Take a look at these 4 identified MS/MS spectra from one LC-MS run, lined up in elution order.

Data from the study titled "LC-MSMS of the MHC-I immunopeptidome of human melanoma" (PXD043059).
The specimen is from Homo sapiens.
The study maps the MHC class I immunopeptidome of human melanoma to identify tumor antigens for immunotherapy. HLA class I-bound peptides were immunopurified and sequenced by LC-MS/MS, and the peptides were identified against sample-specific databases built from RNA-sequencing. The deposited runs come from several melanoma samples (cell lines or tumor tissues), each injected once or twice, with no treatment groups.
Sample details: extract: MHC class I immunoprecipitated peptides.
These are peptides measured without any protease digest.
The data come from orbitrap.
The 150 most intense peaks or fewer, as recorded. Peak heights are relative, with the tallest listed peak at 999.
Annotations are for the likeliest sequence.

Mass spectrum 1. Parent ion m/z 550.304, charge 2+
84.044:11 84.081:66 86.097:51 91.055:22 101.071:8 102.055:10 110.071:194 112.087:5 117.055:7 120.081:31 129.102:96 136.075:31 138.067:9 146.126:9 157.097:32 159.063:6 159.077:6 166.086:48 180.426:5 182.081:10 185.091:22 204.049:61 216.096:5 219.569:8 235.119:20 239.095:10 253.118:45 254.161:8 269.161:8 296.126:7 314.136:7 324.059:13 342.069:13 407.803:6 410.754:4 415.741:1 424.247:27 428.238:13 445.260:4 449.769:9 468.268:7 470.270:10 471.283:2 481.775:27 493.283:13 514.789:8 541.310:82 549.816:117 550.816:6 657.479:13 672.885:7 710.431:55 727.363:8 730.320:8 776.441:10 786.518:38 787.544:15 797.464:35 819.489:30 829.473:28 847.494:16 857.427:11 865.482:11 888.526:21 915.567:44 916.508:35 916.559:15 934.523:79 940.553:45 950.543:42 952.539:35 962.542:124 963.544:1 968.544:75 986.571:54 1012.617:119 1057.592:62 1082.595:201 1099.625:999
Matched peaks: 166.09 -> y1, 253.12 -> y2, 865.48 -> y8, 962.54 -> y9, 481.78 -> y9 2+, 235.12 -> b2, 847.49 -> b8, 424.25 -> b8 2+, 934.52 -> b9, 829.47 -> b8-H2O, 916.51 -> b9-H2O, 216.10 -> GAS internal, 84.08 -> immonium K-NH3, 110.07 -> immonium H, 112.09 -> immonium R-NH3, 120.08 -> immonium F, 963.54 -> y9 isotope
Best hit: HPRKVTGASF
Estimated confidence: 99%
Probably co-isolated: SPEEKRKII (2+, m/z 550.33): 185.09 -> b2, 314.14 -> b3, 657.48 -> y5, 786.52 -> y6, 915.57 -> y7, 1012.62 -> y8

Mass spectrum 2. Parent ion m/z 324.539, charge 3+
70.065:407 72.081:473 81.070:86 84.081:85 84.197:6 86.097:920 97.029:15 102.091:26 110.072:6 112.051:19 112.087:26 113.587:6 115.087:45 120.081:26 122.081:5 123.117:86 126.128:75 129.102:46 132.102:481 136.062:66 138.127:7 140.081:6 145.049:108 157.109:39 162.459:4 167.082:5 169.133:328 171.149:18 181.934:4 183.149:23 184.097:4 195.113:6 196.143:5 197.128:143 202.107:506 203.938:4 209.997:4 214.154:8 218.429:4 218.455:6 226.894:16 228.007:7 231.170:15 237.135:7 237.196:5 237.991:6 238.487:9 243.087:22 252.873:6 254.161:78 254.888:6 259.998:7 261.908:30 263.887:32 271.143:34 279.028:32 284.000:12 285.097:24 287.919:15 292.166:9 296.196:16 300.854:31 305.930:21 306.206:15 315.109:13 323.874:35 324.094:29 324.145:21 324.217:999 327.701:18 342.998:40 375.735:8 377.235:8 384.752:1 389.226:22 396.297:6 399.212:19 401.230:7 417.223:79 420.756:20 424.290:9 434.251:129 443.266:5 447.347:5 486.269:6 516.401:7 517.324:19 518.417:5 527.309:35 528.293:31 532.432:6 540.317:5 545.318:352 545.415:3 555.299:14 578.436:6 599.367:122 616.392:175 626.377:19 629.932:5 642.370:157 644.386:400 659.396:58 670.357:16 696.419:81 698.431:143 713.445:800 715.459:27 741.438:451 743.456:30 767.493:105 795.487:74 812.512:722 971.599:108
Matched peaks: 132.10 -> y1, 231.17 -> y2, 254.16 -> b2, 417.22 -> b3, 545.32 -> b4, 642.37 -> b5, 741.44 -> b6, 420.76 -> b7 2+, 237.14 -> b2-NH3, 399.21 -> b3-H2O, 527.31 -> b4-H2O, 528.29 -> b4-NH3, 389.23 -> a3, 517.32 -> a4, 713.45 -> a6, 971.60 -> precursor, 169.13 -> PV-CO internal, 197.13 -> PV internal, 292.17 -> YK internal, 296.20 -> PVV internal, 424.29 -> KPVV internal, 486.27 -> PYKP internal, 70.07 -> immonium P, 72.08 -> immonium V, 84.08 -> immonium K-NH3, 86.10 -> immonium L/I, 112.09 -> immonium R-NH3
Best hit: RPYKPVVL
Estimated confidence: 99%

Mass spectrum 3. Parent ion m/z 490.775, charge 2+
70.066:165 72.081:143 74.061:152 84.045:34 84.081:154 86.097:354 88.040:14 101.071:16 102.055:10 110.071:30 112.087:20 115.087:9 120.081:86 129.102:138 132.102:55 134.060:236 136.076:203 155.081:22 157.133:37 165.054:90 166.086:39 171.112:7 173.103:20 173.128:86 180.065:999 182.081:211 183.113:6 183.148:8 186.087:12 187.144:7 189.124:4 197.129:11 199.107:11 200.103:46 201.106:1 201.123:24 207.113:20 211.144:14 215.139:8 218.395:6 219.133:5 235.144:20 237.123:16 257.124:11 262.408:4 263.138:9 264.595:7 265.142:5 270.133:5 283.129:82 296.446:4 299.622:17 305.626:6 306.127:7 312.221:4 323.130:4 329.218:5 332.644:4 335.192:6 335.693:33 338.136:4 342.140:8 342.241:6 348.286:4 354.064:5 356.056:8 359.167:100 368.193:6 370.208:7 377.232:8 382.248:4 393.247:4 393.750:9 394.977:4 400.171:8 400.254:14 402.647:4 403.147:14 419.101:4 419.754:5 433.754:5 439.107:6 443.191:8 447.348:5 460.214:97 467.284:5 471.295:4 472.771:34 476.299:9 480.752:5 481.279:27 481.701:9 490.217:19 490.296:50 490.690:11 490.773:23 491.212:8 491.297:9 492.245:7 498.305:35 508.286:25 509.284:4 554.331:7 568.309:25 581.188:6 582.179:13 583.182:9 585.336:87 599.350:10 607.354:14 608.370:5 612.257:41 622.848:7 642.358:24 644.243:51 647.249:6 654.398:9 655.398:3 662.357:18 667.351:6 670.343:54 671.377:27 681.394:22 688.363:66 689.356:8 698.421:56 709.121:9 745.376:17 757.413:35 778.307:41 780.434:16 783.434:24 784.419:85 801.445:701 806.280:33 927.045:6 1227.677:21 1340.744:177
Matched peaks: 182.08 -> y1, 283.13 -> y2, 201.12 -> b2, 329.22 -> b3, 400.25 -> b4, 471.30 -> b5, 585.34 -> b6, 698.42 -> b7, 492.25 -> y4-H2O, 183.11 -> b2-H2O, 382.25 -> b4-H2O, 568.31 -> b6-NH3, 681.39 -> b7-NH3, 173.13 -> a2, 490.77 -> precursor 2+, 257.12 -> AAN internal, 370.21 -> AANL internal, 74.06 -> immonium T, 84.08 -> immonium K-NH3, 86.10 -> immonium L/I, 136.08 -> immonium Y
Best hit: SLKAANLTY
Estimated confidence: 99%

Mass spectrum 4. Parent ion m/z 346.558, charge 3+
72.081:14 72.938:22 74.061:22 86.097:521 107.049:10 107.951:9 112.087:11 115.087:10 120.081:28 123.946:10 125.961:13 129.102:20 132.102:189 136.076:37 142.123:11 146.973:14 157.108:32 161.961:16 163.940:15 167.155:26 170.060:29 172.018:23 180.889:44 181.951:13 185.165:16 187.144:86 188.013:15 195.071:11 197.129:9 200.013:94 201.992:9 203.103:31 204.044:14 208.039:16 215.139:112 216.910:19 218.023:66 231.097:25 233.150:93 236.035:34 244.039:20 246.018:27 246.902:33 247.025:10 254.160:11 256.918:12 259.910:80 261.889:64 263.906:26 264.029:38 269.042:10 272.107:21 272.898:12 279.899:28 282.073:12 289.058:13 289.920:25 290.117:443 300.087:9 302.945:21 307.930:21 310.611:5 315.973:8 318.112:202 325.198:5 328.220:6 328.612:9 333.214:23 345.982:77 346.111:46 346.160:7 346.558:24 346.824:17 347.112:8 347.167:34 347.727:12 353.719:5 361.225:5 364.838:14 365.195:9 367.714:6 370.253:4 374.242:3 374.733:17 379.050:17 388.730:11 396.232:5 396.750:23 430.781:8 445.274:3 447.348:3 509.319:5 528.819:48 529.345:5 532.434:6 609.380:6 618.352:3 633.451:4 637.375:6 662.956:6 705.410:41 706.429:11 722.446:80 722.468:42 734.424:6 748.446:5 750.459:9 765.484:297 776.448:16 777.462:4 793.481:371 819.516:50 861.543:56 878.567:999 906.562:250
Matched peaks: 132.10 -> y1, 529.35 -> y5, 254.16 -> b2, 325.20 -> b3, 396.23 -> b4, 509.32 -> b5, 333.21 -> b6 2+, 722.45 -> b7, 793.48 -> b8, 906.56 -> b9, 705.41 -> b7-NH3, 776.45 -> b8-NH3, 388.73 -> b8-NH3 2+, 445.27 -> b9-NH3 2+, 765.48 -> a8, 878.57 -> a9, 346.56 -> precursor 3+, 86.10 -> immonium L/I, 112.09 -> immonium R-NH3
Best hit: RPAALRGALL
Estimated confidence: 99%